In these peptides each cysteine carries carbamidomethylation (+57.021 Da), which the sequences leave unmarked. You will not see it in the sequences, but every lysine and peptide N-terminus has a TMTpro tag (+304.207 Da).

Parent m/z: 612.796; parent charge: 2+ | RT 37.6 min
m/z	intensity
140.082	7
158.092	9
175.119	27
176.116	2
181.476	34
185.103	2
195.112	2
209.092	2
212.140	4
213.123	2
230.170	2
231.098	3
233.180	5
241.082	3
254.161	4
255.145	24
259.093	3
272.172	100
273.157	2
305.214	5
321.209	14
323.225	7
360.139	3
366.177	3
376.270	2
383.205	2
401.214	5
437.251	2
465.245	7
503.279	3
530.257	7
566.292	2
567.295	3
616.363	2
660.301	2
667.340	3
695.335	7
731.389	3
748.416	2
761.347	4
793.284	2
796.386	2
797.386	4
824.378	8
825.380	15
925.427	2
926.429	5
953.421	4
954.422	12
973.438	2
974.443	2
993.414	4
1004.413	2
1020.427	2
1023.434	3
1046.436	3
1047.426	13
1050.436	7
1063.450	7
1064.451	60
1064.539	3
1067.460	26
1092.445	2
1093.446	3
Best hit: CTEEEPR
Conf.: high
Close rivals: -
Monoisotopic mass: 1223.5777 Da
Bond coverage: 6 of 6
Protein match: InaD-like protein (Patj, Q63ZW7)
Location: 1702-1708
Protein's organism: Mus musculus
Precursor neutral mass: 1223.577 Da
Order taken from the database: none
Peak identities:
158.092  y1-NH3
175.119  y1
231.098  internal TE
241.082  internal EE-H2O
254.161  y2-H2O
255.145  y2-NH3
259.093  internal EE
272.172  y2
305.214  intact tag
360.139  internal TEE
383.205  y3-H2O
401.214  y3
437.251  a1
465.245  b1
530.257  y4
566.292  b2
667.340  a3
695.335  b3
796.386  a4
824.378  b4
925.427  a5
953.421  b5

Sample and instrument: The study's record names Homo sapiens and Mus musculus. The sample: run type: fraction series; material: hippocampus; tmt channels: wild type and Crbn knockout mice (4 each); fraction: 7. The digestion used trypsin. Precursors were fragmented using HCD; instrument: Orbitrap Eclipse.